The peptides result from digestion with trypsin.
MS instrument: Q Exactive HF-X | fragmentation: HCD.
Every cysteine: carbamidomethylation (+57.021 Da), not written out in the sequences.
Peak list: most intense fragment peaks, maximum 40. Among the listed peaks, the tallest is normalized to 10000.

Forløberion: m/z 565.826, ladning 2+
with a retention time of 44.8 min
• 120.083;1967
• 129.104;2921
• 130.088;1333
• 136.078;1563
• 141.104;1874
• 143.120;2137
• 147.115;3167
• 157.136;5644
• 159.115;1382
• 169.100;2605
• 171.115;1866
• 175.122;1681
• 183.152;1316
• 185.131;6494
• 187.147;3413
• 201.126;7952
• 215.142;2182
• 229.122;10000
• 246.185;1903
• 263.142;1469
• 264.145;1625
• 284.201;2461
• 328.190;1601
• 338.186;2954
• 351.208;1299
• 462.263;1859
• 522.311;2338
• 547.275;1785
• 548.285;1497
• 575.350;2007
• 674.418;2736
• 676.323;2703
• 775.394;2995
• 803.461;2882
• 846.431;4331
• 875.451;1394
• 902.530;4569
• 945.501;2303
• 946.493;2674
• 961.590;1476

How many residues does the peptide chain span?
10 amino acid residues.

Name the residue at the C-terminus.
The residue is lysine (K).

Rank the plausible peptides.
VEVEVITDVK
ID confidence: confident, 99%
Runners-up: n/a

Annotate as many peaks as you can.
{"129.104": "y1-H2O", "130.088": "y1-NH3", "147.115": "y1", "201.126": "a2", "229.122": "b2", "246.185": "y2", "328.190": "b3", "462.263": "y4", "575.350": "y5", "674.418": "y6", "803.461": "y7", "902.530": "y8"}
Further peaks fit a co-eluting peptide: ALVAVEGDIDK [z=2] - b2 185.131, b3 284.201, y6 676.323, y7 775.394, y8 846.431, y9 945.501